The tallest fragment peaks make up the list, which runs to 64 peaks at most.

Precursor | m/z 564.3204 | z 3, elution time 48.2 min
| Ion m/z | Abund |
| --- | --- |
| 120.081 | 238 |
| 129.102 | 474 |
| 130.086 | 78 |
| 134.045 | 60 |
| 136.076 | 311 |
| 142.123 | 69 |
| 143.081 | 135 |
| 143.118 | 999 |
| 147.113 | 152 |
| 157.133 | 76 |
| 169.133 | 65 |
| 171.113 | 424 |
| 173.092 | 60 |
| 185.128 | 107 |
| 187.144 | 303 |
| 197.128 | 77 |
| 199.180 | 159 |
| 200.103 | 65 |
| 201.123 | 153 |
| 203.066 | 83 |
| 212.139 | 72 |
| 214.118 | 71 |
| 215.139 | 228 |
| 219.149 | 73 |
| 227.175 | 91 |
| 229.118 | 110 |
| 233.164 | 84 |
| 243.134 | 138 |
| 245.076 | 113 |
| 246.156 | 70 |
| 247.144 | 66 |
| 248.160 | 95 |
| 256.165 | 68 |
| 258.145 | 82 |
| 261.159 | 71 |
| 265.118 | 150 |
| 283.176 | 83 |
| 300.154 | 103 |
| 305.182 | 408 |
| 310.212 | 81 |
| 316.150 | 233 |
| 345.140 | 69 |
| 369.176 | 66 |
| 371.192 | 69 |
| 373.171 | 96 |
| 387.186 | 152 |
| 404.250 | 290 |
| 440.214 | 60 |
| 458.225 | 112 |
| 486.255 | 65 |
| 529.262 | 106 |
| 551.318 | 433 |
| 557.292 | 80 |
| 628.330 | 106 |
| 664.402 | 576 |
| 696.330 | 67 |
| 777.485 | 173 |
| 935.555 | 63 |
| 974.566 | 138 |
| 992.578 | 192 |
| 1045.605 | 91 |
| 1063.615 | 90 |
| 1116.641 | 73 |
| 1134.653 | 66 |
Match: AVSDIAAAGGTILFVGTK
Certainty: high
Other possibilities: none
Elemental formula: C76H127N19O24
Theoretical neutral mass: 1689.9301 Da
Precursor mass error: +5.5 ppm
Intensity explained: 82%
Backbone bonds with an ion: 15 of 17
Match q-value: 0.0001
Taxon: Roseburia intestinalis
Neutral mass: 1689.939 Da
What each peak is: 143.12 a2; 664.40 y6; 129.10 y1-H2O; 551.32 y5; 171.11 b2; 305.18 y3; 187.14 internal-TI-CO; 404.25 y4; 120.08 imm F; 316.15 internal-SDI; 215.14 internal-TI; 992.58 y10; 777.49 y7; 199.18 internal-IL-CO; 201.12 internal-DI-CO; 387.19 internal-SDIA; 147.11 y1; 974.57 y10-H2O; 143.08 internal-AA; 229.12 internal-DI; 185.13 internal-IA; 628.33 b7; 300.15 internal-DIA; 373.17 b4; 248.16 y2; 1045.61 y11-H2O; 227.18 internal-IL; 1063.62 y11; 233.16 internal-LF-CO; 203.07 internal-SD; 258.15 b3; 557.29 b6; 130.09 y1-NH3; 197.13 internal-TI-H2O; 157.13 internal-IA-CO; 1116.64 y12-H2O; 219.15 internal-FV-CO; 261.16 internal-LF; 214.12 internal-AAA; 371.19 internal-DIAA; 256.17 internal-IAA; 247.14 internal-FV; 1134.65 y12; 486.26 b5; 200.10 internal-AAG; 935.56 y9

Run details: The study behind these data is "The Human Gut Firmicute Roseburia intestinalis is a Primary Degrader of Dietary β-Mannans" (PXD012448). Species: Roseburia intestinalis L1-82. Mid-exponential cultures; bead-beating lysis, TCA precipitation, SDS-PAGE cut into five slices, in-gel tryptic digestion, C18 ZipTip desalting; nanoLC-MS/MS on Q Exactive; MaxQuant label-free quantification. Experimental condition: strain: L1-82; genome: PRJNA30005; medium: YCFA with 0.5% glucose; time: mid-exponential phase. Digestion: trypsin. The spectra come from Q Exactive, and fragmentation was by HCD.